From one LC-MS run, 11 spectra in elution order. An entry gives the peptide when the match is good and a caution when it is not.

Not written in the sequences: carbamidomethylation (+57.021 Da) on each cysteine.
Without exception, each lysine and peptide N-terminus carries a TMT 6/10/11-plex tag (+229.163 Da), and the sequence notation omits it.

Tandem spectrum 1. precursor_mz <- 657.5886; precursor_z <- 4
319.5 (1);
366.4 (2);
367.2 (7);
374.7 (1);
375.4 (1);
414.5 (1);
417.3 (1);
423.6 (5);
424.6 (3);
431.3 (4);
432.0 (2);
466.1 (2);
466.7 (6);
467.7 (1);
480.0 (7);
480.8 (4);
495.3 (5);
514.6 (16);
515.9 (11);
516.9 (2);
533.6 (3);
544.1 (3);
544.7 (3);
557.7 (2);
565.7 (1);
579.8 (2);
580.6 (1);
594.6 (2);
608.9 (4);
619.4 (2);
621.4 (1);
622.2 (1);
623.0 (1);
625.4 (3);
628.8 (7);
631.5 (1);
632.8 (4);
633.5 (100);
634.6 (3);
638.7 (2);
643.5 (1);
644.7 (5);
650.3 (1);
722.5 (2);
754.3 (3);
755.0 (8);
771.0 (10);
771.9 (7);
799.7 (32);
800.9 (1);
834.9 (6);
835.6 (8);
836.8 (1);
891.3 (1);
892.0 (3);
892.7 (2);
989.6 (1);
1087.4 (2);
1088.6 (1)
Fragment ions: 579.8 (y9^2) | 644.7 (y10^2 +E) | 771.0 (y13^2 +PGV) | 514.6 (y13^3) | 799.7 (y14^2 +G) | 834.9 (y15^2 +A) | 367.2 (b1 +H) | 423.6 (b5^2) | 515.9 (b7^2 +LA) | 431.3 (b6-98^2) | 466.7 (b7-98^2) | 495.3 (b8-98^2) | 755.0 (b13-18^2) | 633.5 (precursor-98^4)
Plausible peptides:
1. HPS[Phospho]SQLAGPGVEGGEGTQKPR (prob. 70%)
2. HPSS[Phospho]QLAGPGVEGGEGTQKPR (prob. 30%)
The doubt is over which residue is modified.
Protein: Proline-rich transmembrane protein 2 (Prrt2, E9PUL5)
Position in protein: 252-272
Neutral mass: 2626.325 Da

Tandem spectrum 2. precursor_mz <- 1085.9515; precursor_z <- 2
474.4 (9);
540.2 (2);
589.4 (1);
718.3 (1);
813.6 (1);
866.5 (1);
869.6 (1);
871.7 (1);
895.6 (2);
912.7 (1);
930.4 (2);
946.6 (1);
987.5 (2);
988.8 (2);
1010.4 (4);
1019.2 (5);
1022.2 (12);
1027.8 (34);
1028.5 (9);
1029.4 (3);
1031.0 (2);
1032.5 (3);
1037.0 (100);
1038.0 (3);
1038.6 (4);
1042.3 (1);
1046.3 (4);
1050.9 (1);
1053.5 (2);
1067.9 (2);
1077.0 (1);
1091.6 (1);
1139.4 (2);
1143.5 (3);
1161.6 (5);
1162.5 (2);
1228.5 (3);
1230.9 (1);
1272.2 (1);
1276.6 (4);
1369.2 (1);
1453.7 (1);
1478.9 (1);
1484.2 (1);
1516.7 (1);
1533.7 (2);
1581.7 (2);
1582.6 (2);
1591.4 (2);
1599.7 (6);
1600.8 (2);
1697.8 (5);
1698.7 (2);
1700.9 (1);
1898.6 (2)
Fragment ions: 474.4 (y4) | 589.4 (y5 +D) | 718.3 (y6 +E) | 1032.5 (y10) | 1161.6 (y11 +E) | 1276.6 (y12 +D) | 1533.7 (y14 +QE) | 1010.4 (b7) | 1453.7 (b12) | 1697.8 (b14 +ED) | 1143.5 (y11-18) | 540.2 (b4-98) | 1599.7 (b14-98) | 1037.0 (precursor-98^2) | 1162.5 (y11 13C) | 1600.8 (b14-98 13C) | 1698.7 (b14 13C)
Plausible peptides:
1. GPSS[Phospho]QEDESGGLEDSPDR (prob. 70%)
2. GPS[Phospho]SQEDESGGLEDSPDR (prob. 30%)
The doubt is over which residue is modified.
Protein: Band 4.1-like protein 1 (Epb41l1, Q9Z2H5)
Position in protein: 663-680
Neutral mass: 2169.888 Da

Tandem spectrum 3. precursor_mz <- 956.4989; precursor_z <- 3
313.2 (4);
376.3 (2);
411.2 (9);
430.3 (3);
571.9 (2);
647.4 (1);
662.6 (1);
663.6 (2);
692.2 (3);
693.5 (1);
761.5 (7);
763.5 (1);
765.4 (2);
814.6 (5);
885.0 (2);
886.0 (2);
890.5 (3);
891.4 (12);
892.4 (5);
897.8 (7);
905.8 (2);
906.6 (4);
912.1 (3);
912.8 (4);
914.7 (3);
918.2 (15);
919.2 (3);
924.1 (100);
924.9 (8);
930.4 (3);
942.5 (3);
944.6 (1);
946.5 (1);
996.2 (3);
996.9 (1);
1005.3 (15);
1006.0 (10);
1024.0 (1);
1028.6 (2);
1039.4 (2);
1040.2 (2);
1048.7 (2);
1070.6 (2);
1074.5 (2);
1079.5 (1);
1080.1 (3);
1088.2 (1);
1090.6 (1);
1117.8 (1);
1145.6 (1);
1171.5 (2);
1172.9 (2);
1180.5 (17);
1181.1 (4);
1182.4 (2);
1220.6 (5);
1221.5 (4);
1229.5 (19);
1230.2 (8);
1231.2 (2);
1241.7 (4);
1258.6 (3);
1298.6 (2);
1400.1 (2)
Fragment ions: 814.6 (y13^2) | 1005.3 (y16^2 +PQR) | 1229.5 (y20^2) | 411.2 (b1 +T[Phospho]) | 692.2 (b4 +PAL) | 942.5 (y7-17) | 996.2 (y16-18^2) | 761.5 (b5-98) | 571.9 (b8-98^2) | 1180.5 (y19^2 or y20-98^2) | 924.1 (precursor-98^3)
Plausible peptides:
1. T[Phospho]PALS[Phospho]PQRPLTTQQPQSGTLK (prob. 95%)
Mods: phosphorylation on T1 and phosphorylation on S5
Calculated monoisotopic mass: 2866.4761 Da
Share of listed intensity explained: 52%
Protein: Synapsin-2 (Syn2, Q64332)
Position in protein: 422-442
Neutral mass: 2866.475 Da

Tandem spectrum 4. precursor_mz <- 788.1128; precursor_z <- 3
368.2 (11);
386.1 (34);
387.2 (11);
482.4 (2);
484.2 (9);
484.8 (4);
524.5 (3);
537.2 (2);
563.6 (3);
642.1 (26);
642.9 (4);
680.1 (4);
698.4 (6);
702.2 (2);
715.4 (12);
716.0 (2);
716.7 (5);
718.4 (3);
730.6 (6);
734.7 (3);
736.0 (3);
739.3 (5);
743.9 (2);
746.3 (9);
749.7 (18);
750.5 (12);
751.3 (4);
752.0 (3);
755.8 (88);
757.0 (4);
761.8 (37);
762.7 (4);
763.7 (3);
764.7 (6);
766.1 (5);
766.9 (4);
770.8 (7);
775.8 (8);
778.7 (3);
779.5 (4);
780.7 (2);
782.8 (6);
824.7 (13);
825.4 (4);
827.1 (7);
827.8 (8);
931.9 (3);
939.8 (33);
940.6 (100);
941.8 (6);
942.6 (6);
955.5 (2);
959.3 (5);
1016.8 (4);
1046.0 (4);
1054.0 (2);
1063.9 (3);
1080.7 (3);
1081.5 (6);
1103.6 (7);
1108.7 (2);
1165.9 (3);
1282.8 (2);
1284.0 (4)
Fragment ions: 715.4 (y4) | 1282.8 (y7 +PIK) | 642.1 (y7^2) | 827.1 (y10^2 +IQE) | 939.8 (y12^2 +PE) | 484.2 (b2 +SS[Phospho]) | 824.7 (b10^2) | 386.1 (b2-98) | 755.8 (precursor-98^3) | 387.2 (b2-98 13C)
Plausible peptides:
1. SS[Phospho]PEIQEPIKPLEK (prob. 75%)
2. S[Phospho]SPEIQEPIKPLEK (prob. 15%)
The doubt is over which residue is modified.
Protein: RAB11-binding protein RELCH (Relch, Q148V7)
Position in protein: 243-256
Neutral mass: 2361.317 Da

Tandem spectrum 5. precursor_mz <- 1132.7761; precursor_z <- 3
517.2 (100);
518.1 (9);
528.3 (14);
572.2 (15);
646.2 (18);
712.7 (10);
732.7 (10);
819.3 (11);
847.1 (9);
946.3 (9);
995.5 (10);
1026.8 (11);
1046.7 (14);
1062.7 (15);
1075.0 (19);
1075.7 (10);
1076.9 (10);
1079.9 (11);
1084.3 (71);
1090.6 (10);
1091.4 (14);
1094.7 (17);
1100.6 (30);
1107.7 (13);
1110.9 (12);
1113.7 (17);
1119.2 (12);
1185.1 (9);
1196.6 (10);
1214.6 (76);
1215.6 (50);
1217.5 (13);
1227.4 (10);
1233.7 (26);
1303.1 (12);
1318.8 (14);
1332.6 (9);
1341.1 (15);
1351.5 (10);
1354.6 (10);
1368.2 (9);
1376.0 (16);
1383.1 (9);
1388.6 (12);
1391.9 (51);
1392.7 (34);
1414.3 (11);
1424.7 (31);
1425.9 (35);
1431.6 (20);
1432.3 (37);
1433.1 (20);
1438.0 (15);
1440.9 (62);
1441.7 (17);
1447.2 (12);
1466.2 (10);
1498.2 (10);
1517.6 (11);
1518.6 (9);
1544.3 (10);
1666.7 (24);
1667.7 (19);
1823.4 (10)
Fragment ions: 517.2 (y5) | 646.2 (y6 +E) | 946.3 (y10) | 1233.7 (y13 +DGD) | 528.3 (b3 +SPN) | 1113.7 (b10) | 1214.6 (b11 +T) | 1424.7 (b13 +PL) | 1376.0 (b26^2) | 1440.9 (b27^2 +E) | 1196.6 (b11-18) | 847.1 (b16-98^2) | 1091.4 (b20-98^2) | 1303.1 (b24-18^2) | 1391.9 (b27-98^2) | 1431.6 (b27-18^2) | 1517.6 (b29^2 or b30-98^2) | 518.1 (y5 13C) | 1215.6 (b11 13C)
Plausible peptides:
1. SPNPSDGGGDTPLAQS[Phospho]DEEDGDDGGAEPGPCS (prob. 90%)
Mods: phosphorylation on S16
Calculated monoisotopic mass: 3395.3096 Da
Share of listed intensity explained: 44%
Protein: Dysbindin domain-containing protein 2 (Dbndd2, Q9CRD4)
Position in protein: 127-158
Neutral mass: 3395.306 Da

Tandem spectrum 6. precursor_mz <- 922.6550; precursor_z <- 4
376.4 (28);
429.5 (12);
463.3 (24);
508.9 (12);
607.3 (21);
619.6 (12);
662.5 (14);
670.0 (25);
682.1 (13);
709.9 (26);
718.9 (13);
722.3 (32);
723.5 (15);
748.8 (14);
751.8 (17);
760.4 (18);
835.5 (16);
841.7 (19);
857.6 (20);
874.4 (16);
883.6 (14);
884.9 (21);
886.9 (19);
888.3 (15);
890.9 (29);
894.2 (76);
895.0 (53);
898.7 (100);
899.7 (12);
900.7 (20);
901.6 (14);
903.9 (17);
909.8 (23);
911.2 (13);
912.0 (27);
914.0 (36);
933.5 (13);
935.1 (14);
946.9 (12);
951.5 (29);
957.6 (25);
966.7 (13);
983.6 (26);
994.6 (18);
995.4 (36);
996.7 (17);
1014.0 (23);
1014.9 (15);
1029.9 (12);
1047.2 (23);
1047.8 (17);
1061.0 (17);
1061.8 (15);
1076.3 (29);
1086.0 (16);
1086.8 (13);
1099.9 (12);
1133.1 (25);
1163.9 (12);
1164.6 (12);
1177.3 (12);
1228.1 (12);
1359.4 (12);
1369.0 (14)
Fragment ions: 376.4 (y1 +K) | 463.3 (y2 +S) | 607.3 (y4 +GS) | 722.3 (y5 +D) | 994.6 (b7) | 1163.9 (b18^2) | 883.6 (b14-18^2) | 723.5 (y5 13C)
Plausible peptides:
1. STGVSFWTQDSDENEQERQS[Phospho]DTEDGSSK (prob. 30%)
2. STGVSFWTQDSDENEQERQSDT[Phospho]EDGSSK (prob. 15%)
3. S[Phospho]TGVSFWTQDSDENEQERQSDTEDGSSK (prob. 10%)
4. STGVS[Phospho]FWTQDSDENEQERQSDTEDGSSK (prob. 10%)
The doubt is over which residue is modified.
Neutral mass: 3686.591 Da

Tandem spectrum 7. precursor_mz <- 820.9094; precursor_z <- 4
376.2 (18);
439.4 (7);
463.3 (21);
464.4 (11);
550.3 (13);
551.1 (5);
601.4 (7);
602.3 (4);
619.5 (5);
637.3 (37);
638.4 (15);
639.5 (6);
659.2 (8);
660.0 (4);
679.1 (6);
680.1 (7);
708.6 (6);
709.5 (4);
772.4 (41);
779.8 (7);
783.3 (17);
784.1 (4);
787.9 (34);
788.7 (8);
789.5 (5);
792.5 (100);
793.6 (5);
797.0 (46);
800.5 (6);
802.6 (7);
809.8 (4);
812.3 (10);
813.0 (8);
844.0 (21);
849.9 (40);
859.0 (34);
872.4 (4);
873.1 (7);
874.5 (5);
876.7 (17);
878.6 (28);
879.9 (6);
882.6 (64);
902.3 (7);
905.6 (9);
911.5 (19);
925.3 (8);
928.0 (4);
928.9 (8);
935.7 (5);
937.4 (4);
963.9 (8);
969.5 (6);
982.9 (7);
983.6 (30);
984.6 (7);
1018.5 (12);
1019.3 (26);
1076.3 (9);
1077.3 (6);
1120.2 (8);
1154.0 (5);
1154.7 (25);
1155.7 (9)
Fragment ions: 376.2 (y1 +K) | 463.3 (y2 +S) | 550.3 (y3 +S) | 637.3 (y4 +S) | 659.2 (y11^2) | 792.5 (y14^2 +GPI) | 849.9 (b14^2) | 1018.5 (b18^2) | 1076.3 (b19^2 +D) | 783.3 (y14-18^2) | 1154.0 (b21-98^2) | 551.1 (y3 13C) | 638.4 (y4 13C)
Plausible peptides:
1. LTEAPSCSVSISHVGPIADSS[Phospho]PAASSSK (prob. 60%)
2. LTEAPSCSVSISHVGPIADS[Phospho]SPAASSSK (prob. 25%)
The doubt is over which residue is modified.
Protein: PHD finger protein 24 (Phf24, Q80TL4)
Position in protein: 328-355
Neutral mass: 3279.608 Da

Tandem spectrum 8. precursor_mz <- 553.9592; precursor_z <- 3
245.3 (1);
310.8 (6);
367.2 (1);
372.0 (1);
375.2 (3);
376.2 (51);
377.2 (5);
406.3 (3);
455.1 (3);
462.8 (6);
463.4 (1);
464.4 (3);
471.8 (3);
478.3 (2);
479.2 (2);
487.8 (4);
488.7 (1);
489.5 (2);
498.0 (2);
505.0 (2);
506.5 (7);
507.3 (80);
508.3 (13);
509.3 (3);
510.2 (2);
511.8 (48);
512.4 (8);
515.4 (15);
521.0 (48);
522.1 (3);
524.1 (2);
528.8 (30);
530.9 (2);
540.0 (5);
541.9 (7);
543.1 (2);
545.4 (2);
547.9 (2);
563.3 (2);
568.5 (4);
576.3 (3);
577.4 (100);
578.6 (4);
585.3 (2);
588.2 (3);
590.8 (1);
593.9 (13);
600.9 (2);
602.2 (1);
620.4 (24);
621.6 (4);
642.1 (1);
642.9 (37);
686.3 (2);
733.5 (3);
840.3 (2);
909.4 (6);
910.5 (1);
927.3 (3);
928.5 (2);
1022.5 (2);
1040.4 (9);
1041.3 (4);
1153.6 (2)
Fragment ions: 376.2 (y1 +K) | 507.3 (y2 +M) | 620.4 (y3 +L) | 310.8 (y3^2) | 733.5 (y4 +L) | 487.8 (y7^2 +PGS) | 686.3 (b4) | 840.3 (b6 +PG) | 927.3 (b7 +S) | 464.4 (b7^2) | 1040.4 (b8 +L) | 521.0 (b8^2) | 1153.6 (b9 +L) | 577.4 (b9^2) | 642.9 (b10^2 +M) | 588.2 (b4-98) | 909.4 (b7-18) | 471.8 (b8-98^2) | 511.8 (b8-18^2) | 593.9 (b10-98^2) | 377.2 (y1 13C) | 508.3 (y2 13C) | 621.6 (y3 13C) | 910.5 (b7-18 13C) | 928.5 (b7 13C) | 1041.3 (b8 13C)
Plausible peptides:
1. SMS[Phospho]APGSLLMK (prob. 65%)
2. S[Phospho]MSAPGSLLMK (prob. 35%)
The doubt is over which residue is modified.
Protein: Calcium/calmodulin-dependent protein kinase kinase 1 (Camkk1, Q8VBY2)
Position in protein: 473-483
Neutral mass: 1658.856 Da

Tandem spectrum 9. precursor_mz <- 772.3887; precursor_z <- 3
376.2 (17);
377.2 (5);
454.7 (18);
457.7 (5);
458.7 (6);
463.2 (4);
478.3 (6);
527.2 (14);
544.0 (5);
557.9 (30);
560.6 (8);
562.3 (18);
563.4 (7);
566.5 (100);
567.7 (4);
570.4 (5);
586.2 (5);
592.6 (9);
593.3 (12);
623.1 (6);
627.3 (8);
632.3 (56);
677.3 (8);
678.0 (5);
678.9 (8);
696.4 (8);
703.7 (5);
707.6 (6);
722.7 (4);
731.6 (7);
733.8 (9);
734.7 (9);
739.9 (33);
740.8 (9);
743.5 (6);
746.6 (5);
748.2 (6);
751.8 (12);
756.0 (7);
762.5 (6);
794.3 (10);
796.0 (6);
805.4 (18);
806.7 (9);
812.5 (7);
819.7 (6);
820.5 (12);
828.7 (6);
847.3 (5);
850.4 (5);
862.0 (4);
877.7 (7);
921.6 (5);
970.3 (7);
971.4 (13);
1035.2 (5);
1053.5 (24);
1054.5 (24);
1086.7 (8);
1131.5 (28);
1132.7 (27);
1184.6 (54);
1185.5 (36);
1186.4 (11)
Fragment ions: 376.2 (y1 +K) | 562.3 (y2 +W) | 677.3 (y3 +D) | 805.4 (y4 +Q) | 1131.5 (y7 +PTQ) | 566.5 (y7^2) | 796.0 (y11^2) | 812.5 (b5) | 1053.5 (b7 +LQ) | 527.2 (b7^2) | 1184.6 (b8 +M) | 756.0 (b11^2 +PTQ) | 627.3 (b4-98) | 794.3 (b5-18) | 478.3 (b7-98^2) | 921.6 (b14-98^2) | 592.6 (b9-98^2 or b8^2) | 632.3 (y8^2 or b9-18^2) | 739.9 (precursor-98^3) | 377.2 (y1 13C) | 563.4 (y2 13C) | 1185.5 (b8 13C)
Plausible peptides:
1. SQS[Phospho]LSLQMPTQQDWK (prob. 45%)
2. S[Phospho]QSLSLQMPTQQDWK (prob. 40%)
3. SQSLS[Phospho]LQMPTQQDWK (prob. 15%)
The doubt is over which residue is modified.
Protein: AMP deaminase 3 (Ampd3, O08739)
Position in protein: 83-97
Neutral mass: 2314.144 Da

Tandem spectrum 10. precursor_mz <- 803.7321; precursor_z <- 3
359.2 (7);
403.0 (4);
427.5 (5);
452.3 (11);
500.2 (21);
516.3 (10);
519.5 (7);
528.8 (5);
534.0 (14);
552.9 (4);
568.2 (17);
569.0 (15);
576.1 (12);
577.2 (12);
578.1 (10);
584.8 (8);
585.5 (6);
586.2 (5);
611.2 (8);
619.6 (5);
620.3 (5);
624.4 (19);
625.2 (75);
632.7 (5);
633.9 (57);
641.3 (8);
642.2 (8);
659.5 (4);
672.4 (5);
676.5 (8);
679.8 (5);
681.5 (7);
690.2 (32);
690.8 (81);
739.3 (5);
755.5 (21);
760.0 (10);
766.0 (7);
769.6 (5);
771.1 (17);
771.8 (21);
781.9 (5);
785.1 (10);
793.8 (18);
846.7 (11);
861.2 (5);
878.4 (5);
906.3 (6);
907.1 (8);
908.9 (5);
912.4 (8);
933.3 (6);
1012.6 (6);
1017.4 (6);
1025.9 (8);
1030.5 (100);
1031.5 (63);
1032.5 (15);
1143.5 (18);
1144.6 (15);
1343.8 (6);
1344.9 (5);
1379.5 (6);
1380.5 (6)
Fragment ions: 359.2 (y3 +ALR) | 933.3 (y8) | 1030.5 (y9 +P) | 1143.5 (y10 +L) | 1343.8 (y12 +SL) | 672.4 (y12^2) | 452.3 (b6^2) | 534.0 (b7^2 +Y) | 633.9 (b9^2 +SL) | 1379.5 (b10 +L) | 690.8 (b10^2) | 1025.9 (b16^2) | 500.2 (b3-98) | 584.8 (b9-98^2) | 641.3 (b10-98^2) | 625.2 (b9-18^2 or b9-17^2) | 771.1 (precursor-98^3) | 1031.5 (y9 13C) | 1144.6 (y10 13C) | 1344.9 (y12 13C) | 1380.5 (b10 13C)
Plausible peptides:
1. SNS[Phospho]PAHYSLLPSLQMDALR (prob. 90%)
2. S[Phospho]NSPAHYSLLPSLQMDALR (prob. 10%)
The doubt is over which residue is modified.
Mods: phosphorylation on S3
Calculated monoisotopic mass: 2408.1762 Da
Share of listed intensity explained: 58%
Protein: Connector enhancer of kinase suppressor of ras 2 (Cnksr2, Q80YA9)
Position in protein: 503-521
Neutral mass: 2408.174 Da

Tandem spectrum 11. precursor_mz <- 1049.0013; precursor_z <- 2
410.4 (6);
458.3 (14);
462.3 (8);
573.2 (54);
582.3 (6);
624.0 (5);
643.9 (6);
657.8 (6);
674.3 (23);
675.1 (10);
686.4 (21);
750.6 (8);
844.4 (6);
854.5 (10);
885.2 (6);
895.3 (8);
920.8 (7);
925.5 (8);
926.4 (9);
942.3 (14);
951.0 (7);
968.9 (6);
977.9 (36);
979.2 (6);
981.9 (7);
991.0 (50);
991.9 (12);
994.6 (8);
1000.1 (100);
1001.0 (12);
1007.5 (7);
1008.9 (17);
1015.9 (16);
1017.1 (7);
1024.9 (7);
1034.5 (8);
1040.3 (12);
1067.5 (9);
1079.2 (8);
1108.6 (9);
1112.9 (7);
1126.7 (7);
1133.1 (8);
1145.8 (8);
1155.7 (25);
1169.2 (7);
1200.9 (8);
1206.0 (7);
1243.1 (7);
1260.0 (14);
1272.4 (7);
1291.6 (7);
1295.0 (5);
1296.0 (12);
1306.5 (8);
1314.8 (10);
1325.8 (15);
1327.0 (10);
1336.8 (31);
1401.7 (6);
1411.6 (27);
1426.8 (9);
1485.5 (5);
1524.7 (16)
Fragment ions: 462.3 (y4) | 674.3 (y6 +PD) | 942.3 (y8 +TS[Phospho]) | 1314.8 (y12) | 1411.6 (y13 +P) | 1524.7 (y14 +I) | 458.3 (b2 +ID) | 573.2 (b3 +D) | 686.4 (b4 +I) | 1155.7 (b9) | 844.4 (y8-98) | 1426.8 (y14-98) | 1325.8 (b11-98) | 1000.1 (precursor-98^2) | 675.1 (y6 13C)
Plausible peptides:
1. IDDIPGLSDTS[Phospho]PDLSSR (prob. 75%)
2. IDDIPGLSDT[Phospho]SPDLSSR (prob. 20%)
The doubt is over which residue is modified.
Neutral mass: 2095.988 Da

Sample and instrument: Sample source (organism): Mus musculus. Sample details: material: striatum; treatment: L-DOPA; extract: phosphopeptide enrichment (Fe-NTA). Digestion was done with trypsin. These are CID spectra acquired on Orbitrap Fusion. Expect fragment mass errors of up to 0.5 m/z.